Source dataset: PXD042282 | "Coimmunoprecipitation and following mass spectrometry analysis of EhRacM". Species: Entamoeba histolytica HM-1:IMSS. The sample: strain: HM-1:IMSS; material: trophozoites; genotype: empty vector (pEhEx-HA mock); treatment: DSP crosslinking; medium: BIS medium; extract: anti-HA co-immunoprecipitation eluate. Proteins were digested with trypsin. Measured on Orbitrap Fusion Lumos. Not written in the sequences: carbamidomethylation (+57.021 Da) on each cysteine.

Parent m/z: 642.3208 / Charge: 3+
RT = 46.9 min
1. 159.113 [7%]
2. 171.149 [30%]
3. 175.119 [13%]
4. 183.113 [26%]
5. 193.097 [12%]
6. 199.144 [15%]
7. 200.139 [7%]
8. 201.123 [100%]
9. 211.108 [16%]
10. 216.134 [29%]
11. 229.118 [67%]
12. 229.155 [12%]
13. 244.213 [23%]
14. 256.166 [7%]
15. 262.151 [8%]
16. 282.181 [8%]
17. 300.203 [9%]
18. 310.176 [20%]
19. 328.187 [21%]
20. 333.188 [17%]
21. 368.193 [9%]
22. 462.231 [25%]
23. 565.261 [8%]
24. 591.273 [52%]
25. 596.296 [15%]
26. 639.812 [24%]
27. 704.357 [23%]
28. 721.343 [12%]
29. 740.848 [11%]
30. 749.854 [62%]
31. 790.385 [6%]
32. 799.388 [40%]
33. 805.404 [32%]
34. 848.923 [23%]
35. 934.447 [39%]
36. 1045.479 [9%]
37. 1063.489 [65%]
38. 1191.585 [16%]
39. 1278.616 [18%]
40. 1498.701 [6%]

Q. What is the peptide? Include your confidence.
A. EVVVGYSKEETIEEASR (confidence 99%)

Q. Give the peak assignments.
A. 175.119: y1; 262.151: y2; 333.188: y3; 462.231: y4; 591.273: y5; 704.357: y6; 805.404: y7; 934.447: y8; 1063.489: y9; 1191.585: y10; 596.296: y10++; 1278.616: y11; 639.812: y11++; 721.343: y12++; 1498.701: y13; 749.854: y13++; 799.388: y14++; 848.923: y15++; 229.118: b2; 328.187: b3; 1045.479: y9-H2O; 740.848: y13-H2O++; 790.385: y14-H2O++; 211.108: b2-H2O; 310.176: b3-H2O; 201.123: a2; 171.149: internal VV-CO; 199.144: internal VV; 216.134: internal SK; 256.166: internal VVG